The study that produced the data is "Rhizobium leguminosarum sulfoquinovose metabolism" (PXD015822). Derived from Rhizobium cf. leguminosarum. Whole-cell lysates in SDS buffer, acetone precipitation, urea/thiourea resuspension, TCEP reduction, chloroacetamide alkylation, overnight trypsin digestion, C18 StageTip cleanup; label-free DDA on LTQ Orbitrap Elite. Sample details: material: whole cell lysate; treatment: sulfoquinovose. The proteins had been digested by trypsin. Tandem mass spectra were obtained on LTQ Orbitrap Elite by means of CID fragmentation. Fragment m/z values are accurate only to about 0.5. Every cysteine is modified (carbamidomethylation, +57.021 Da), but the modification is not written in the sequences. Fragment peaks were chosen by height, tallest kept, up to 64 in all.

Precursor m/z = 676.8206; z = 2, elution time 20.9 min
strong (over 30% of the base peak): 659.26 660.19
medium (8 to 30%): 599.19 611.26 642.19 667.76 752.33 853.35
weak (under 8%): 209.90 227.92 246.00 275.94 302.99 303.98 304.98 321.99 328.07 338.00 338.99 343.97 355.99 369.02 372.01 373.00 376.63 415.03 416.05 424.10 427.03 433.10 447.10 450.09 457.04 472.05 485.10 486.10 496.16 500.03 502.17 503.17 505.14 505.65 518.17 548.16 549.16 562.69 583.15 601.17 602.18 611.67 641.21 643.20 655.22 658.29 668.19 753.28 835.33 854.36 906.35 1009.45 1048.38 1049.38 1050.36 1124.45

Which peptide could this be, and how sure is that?
MPDGVTPHASNAR (99%)

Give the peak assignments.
{"y4": 447.10, "y5": 518.17, "y6": 655.22, "y7": 752.33, "y7^2+": 376.63, "y8": 853.35, "y10": 1009.45, "y11^2+": 562.69, "y12^2+": 611.26, "b6": 601.17, "b9": 906.35, "b6-H2O": 583.15, "a5": 472.05, "precursor-H2O^2+": 667.76, "y7 13C": 753.28, "y8 13C": 854.36}

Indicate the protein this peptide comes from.
Glutamine synthetase (A4A59_00010, A0A154IS95, Rhizobium leguminosarum), residues 83 to 95; it is shared, with other genes numbering 29.

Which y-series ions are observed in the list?
y4, y5, y6, y7, y8, y10, y11 and y12.

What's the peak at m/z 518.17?
The ion y5 gives the peak at m/z 518.17; it corresponds to the last 5 residues (ASNAR), charge 1+.

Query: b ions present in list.
b6 and b9.